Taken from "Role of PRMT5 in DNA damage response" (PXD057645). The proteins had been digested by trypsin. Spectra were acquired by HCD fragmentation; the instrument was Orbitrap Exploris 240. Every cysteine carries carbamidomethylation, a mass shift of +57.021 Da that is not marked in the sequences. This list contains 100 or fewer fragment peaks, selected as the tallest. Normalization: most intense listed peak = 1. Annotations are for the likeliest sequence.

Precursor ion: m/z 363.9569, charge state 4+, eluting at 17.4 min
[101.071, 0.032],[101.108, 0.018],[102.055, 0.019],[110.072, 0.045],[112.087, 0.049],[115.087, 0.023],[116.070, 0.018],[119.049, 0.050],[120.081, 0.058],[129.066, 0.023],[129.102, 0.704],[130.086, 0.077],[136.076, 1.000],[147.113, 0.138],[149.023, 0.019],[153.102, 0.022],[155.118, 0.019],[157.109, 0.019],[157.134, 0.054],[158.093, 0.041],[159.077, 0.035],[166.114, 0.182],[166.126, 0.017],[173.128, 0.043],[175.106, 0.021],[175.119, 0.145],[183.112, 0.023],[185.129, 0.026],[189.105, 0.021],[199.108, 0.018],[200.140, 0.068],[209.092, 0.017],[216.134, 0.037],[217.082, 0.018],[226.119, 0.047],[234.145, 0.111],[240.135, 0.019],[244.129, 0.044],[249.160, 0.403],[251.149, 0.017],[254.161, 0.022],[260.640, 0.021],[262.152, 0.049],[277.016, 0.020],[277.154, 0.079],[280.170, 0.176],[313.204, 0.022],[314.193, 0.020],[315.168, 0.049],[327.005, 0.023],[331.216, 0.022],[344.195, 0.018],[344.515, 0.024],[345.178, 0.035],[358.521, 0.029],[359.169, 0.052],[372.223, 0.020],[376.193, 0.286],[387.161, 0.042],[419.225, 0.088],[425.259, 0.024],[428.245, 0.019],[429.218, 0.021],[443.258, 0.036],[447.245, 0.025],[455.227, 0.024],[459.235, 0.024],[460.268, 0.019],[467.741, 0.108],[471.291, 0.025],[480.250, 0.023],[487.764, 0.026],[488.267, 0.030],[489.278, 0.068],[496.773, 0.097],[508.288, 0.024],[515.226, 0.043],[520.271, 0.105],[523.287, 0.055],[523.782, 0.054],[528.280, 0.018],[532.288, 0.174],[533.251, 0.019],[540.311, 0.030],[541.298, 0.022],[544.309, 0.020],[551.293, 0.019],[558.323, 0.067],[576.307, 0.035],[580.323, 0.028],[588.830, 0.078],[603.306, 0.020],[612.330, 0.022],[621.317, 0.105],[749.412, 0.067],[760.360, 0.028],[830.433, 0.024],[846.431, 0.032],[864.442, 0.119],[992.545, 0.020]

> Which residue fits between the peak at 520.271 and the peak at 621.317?
Observed 101.046, residue mass 101.048, matched to threonine (T).

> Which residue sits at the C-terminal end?
K, that is, lysine.

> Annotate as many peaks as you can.
y1 at 147.11, y2 at 234.15, y4 at 419.23, y5 at 520.27, y5^2 at 260.64, y6 at 621.32, y7 at 749.41, y8 at 864.44, y9 at 992.55, y9^2 at 496.77, y10^2 at 532.29, y11^2 at 588.83, y12^3 at 447.25, b2 at 277.15, y1-H2O at 129.10, y1-NH3 at 130.09, y2-H2O at 216.13, y3-H2O at 344.20, y3-NH3 at 345.18, y6-H2O at 603.31, y8-H2O at 846.43, y9-H2O^2 at 487.76, y10-H2O^2 at 523.29, y10-NH3^2 at 523.78, y11-NH3^2 at 580.32, b3-H2O at 372.22, a2 at 249.16, internal LA-CO at 157.13, internal TG at 159.08, internal LA at 185.13, internal AK at 200.14, internal KD at 244.13, internal AKD at 315.17, internal AKDK at 443.26, imm. Q at 101.07, imm. K at 101.11, imm. Y at 136.08, y9-H2O^2 13C at 488.27

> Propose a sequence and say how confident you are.
IYLAKDKTTGQSK (almost certain)

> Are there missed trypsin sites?
The sequence shows 2: after K5 and K7.

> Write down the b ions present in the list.
b2.